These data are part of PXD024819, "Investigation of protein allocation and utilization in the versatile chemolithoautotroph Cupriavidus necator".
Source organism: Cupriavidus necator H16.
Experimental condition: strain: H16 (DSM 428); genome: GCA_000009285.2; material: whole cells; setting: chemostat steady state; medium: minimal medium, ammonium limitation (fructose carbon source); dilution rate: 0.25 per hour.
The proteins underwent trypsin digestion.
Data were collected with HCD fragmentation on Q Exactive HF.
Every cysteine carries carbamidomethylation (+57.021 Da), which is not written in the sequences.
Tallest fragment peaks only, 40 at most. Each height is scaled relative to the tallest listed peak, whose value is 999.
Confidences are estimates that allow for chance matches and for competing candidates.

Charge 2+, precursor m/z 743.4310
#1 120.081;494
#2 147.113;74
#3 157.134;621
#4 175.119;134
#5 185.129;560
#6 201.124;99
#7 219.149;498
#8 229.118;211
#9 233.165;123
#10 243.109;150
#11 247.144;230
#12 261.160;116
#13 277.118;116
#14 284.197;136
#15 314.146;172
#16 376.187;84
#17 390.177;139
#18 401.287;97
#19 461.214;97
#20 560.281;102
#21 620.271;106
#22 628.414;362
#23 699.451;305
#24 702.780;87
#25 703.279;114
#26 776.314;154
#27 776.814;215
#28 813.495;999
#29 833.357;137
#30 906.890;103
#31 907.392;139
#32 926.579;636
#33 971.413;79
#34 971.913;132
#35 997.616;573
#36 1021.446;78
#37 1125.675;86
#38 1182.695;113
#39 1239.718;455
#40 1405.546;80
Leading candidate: VFGGQAINAGGIIIR, very strong
Modified residues: none | Chemical formula: C67H112N20O18 | Calculated monoisotopic mass: 1484.8463 Da | Mass error: +0.7 ppm | Matched intensity: 75% | Backbone bonds with an ion: 10 of 14 | Protein: Large ribosomal subunit protein bL27 (rpmA, Q0K6P5) | Residues: 25-39 | Species: Cupriavidus necator | Precursor neutral mass: 1484.847 Da
Identified fragments: imm F = 120.081 | int AI-CO = 157.134 | y1 = 175.119 | int AI = 185.129 | a2 = 219.149 | int GGQ = 243.109 | b2 = 247.144 | int GII = 284.197 | int GGQA = 314.146 | int FGGQ = 390.177 | y3 = 401.287 | b6 = 560.281 | y6 = 628.414 | y7 = 699.451 | y8 = 813.495 | y9 = 926.579 | y10 = 997.616 | y11 = 1125.675 | y12 = 1182.695 | y13 = 1239.718